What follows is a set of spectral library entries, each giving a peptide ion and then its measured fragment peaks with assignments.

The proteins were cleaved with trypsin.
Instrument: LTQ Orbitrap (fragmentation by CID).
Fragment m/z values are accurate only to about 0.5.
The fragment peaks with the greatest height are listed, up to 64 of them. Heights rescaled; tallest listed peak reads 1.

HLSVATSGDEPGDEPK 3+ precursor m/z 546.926
175.15, 0.11
288.93, 0.08
300.85, 0.17
321.66, 0.29
329.28, 0.25
336.10, 0.09
341.51, 0.12
343.39, 0.10
369.47, 0.11
377.16, 0.10 "b8++"
384.84, 0.10
386.11, 0.16
432.65, 0.14
433.53, 0.18
448.19, 0.09
465.88, 0.15
471.70, 1.00
472.46, 0.09
475.44, 0.12
490.40, 0.45 "b10-H2O++ or b5-H2O"
499.08, 0.24
500.88, 0.10
503.29, 0.10
505.00, 0.11
508.33, 0.12 "b5"
509.28, 0.09
512.36, 0.10
515.42, 0.10
516.64, 0.22
521.18, 0.39
524.28, 0.10
524.90, 0.12
526.71, 0.32
528.48, 0.21
529.21, 0.55
530.09, 0.19
531.34, 0.10
534.27, 0.19
535.10, 0.80
536.05, 0.18
537.70, 0.31
538.49, 0.37
600.47, 0.31
603.63, 0.09
609.41, 0.14 "b6"
617.73, 0.10
634.15, 0.16 "b13++"
642.41, 0.50 "y6"
656.85, 0.12
657.61, 0.13
678.13, 0.09
680.41, 0.09
682.51, 0.09
698.46, 0.43 "b14++"
707.24, 0.10
724.50, 0.43
725.54, 0.13
727.10, 0.10
742.04, 0.08
753.44, 0.12 "b8"
771.74, 0.13
786.56, 0.13
918.49, 0.15
984.47, 0.23
Confidence in the match: 98%

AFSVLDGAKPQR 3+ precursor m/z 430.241
141.04, 0.05
159.15, 0.02
187.08, 0.10
191.02, 0.06
219.18, 0.10 "b2"
286.10, 0.05 "y2-NH3"
311.24, 0.03
322.35, 0.02
328.79, 0.05
339.15, 0.05
344.78, 0.02
351.68, 0.14 "y10-H2O+++"
357.16, 0.02
367.24, 0.05
367.86, 0.06
372.72, 0.02
384.62, 0.04
386.35, 0.05 "y7++"
387.33, 0.01
394.35, 0.02
395.06, 0.02
399.22, 0.02
400.57, 0.04
409.05, 0.02
409.92, 0.03
412.48, 0.02
415.13, 0.03
416.48, 0.02
417.60, 0.03
418.55, 0.02
420.25, 0.04
420.98, 0.08
421.92, 0.02
423.36, 0.01
442.81, 0.12 "y8++"
465.63, 0.44
466.51, 0.04
476.55, 0.01
480.17, 0.02
484.25, 0.04
490.53, 0.02
492.42, 0.05 "y9++"
495.89, 0.02
496.54, 0.02
500.90, 0.40
501.55, 0.41
502.43, 0.03
520.20, 0.02
526.87, 0.22 "y10-H2O++"
528.64, 0.03
532.43, 0.07
535.85, 0.67 "y10++"
539.06, 0.02
540.01, 0.02
550.68, 1.00
551.53, 0.16
572.45, 0.01
576.47, 0.17
600.30, 0.05
608.28, 0.09
609.30, 0.03
614.29, 0.02
615.49, 0.01
673.56, 0.02
Confidence in the match: 99%